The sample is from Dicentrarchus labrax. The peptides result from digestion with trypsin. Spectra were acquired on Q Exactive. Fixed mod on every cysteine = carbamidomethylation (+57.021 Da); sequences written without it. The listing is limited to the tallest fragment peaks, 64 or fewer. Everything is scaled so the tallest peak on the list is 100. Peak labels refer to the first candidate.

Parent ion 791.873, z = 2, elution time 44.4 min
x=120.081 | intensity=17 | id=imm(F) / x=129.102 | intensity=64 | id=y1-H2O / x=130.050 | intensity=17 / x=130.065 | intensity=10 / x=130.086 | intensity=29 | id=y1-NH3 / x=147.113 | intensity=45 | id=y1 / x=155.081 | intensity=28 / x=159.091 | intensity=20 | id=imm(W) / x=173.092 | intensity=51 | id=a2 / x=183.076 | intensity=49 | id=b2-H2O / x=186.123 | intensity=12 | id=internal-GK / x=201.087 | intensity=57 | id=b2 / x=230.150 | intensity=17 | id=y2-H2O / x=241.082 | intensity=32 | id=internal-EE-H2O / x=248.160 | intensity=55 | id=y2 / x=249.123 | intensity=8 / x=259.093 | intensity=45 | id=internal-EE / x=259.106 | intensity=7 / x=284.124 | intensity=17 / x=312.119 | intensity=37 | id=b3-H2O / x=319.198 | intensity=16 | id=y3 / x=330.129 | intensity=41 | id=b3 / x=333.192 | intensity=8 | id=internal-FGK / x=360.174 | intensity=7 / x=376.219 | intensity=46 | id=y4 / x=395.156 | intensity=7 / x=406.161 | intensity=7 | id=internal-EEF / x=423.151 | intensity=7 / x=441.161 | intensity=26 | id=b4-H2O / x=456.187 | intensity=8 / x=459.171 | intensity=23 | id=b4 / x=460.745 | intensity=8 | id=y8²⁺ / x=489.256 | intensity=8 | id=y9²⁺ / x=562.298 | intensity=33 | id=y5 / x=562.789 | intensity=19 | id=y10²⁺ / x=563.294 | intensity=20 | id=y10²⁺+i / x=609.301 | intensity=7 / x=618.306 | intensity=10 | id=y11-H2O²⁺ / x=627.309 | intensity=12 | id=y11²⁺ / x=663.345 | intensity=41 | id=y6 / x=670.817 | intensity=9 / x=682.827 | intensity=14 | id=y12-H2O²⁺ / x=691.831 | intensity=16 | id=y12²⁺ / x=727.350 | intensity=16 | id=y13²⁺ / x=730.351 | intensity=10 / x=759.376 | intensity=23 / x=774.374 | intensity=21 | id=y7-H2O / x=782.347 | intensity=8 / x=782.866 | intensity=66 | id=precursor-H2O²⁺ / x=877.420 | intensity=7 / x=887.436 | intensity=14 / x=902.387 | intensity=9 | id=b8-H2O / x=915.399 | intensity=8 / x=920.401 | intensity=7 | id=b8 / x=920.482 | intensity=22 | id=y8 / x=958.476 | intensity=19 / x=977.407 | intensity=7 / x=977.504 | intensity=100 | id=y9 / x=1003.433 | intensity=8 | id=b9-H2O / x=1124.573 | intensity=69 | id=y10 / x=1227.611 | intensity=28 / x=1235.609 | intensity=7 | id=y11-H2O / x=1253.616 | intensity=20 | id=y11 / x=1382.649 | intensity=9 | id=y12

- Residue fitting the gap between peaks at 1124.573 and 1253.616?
  The difference is 129.043, which corresponds to glutamate (E), residue mass 129.043.

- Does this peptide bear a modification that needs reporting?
  No, none to report.

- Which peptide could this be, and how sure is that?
  1. EAEEFGKETWGATK (confidence 99%)

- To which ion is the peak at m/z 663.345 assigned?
  m/z 663.345 is y6: the last 6 residues (TWGATK), charge 1+.

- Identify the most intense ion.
  The ion observed at m/z 977.504 is y9. It represents the last 9 residues (GKETWGATK), charge 1+.

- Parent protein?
  Calreticulin (LOC127350813, A0A8C4GYM3), residues 340 to 353; it is shared, with other genes numbering 1.